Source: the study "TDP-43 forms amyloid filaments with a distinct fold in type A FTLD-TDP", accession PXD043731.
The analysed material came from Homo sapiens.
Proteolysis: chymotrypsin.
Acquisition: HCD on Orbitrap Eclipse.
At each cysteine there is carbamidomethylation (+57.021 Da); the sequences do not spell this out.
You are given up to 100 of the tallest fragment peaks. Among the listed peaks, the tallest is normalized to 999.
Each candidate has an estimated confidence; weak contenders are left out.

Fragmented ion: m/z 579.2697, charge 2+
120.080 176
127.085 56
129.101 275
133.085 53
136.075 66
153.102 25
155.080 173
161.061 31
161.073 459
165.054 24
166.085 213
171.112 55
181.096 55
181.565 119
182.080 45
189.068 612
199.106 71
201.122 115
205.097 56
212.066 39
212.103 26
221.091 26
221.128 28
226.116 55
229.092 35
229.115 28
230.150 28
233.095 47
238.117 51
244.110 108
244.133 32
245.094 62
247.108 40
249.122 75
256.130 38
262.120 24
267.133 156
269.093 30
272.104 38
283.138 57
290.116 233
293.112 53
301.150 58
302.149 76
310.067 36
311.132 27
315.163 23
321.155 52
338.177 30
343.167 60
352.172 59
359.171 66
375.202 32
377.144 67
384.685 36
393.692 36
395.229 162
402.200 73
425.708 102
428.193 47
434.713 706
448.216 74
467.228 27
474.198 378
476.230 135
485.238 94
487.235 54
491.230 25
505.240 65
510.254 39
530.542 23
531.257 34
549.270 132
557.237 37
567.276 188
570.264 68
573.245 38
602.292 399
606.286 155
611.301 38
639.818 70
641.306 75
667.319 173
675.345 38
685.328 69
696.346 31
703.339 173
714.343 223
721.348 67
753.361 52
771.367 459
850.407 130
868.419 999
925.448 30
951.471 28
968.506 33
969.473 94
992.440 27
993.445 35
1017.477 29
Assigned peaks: 166.09: y1, 267.13: y2, 395.23: y3, 510.25: y4, 567.28: y5, 714.34: y6, 771.37: y7, 868.42: y8, 434.71: y8 2+, 969.47: y9, 485.24: y9 2+, 189.07: b2, 290.12: b3, 992.44: b10, 249.12: y2-H2O, 549.27: y5-H2O, 753.36: y7-H2O, 850.41: y8-H2O, 425.71: y8-H2O 2+, 476.23: y9-H2O 2+, 272.10: b3-H2O, 573.25: b6-H2O, 161.07: a2, 262.12: a3, 570.26: parent-H2O 2+, 127.09: int(PG-CO), 155.08: int(PG), 171.11: int(TP-CO), 181.10: int(TP-H2O), 199.11: int(TP), 205.10: int(GF), 230.15: int(KT), 233.10: int(MT), 238.12: int(TPG-H2O), 256.13: int(TPG), 301.15: int(GDK), 302.15: int(PGF), 359.17: int(PGFG), 377.14: int(GFGD), 402.20: int(GDKT), 448.22: int(FGDK), 474.20: int(PGFGD), 602.29: int(PGFGDK), 120.08: Imm-F
Possible peptides:
  GMTPGFGDKTF (very high)
PTMs: none | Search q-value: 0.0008 | Protein: Glutamate dehydrogenase 1, mitochondrial (GLUD1, P00367)